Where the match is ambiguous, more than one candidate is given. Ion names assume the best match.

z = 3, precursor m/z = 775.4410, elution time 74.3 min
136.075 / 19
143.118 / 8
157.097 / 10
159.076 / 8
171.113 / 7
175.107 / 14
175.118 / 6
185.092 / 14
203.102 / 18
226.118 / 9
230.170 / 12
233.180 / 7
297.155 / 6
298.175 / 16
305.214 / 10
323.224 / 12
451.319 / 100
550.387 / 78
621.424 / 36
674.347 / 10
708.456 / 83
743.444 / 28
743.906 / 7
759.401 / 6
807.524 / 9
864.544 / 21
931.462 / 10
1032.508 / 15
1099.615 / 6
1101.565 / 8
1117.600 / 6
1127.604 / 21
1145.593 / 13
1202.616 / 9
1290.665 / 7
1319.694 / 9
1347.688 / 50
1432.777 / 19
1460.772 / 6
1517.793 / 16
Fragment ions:
y1+ +K(tmtpro): 451.319
y2+ +V: 550.387
y3+ +A: 621.424
y4+ +S: 708.456
y5+ +V: 807.524
y6+ +G: 864.544
b2+ +TT: 203.102
b7+: 743.444
b11+: 1127.604
b12+ +Y: 1290.665
b13+ +G: 1347.688
b13++: 674.347
b14+ +I: 1460.772
b15+ +G: 1517.793
b15++: 759.401
b2-H2O+: 185.092
b3-H2O+: 298.175
a2+: 175.107
a11+: 1099.615
a13+: 1319.694
a14+: 1432.777
GL-CO internal: 143.118
GV internal: 157.097
TG internal: 159.076
GL internal: 171.113
Imm-Y: 136.075
tag ion: 305.214
Call: TTLTGLRPGTEYGIGVSAVK(tmtpro), probability 0.99
Calculated mass: 2323.3072 Da
Backbone bonds with an ion: 11 of 19
Order not fixed by the main ion series: L3-R7, P8-E11

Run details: The sample derives from Homo sapiens. The digest was prepared with trypsin. Peptides were fragmented with HCD and the spectra were recorded on Orbitrap Exploris 480.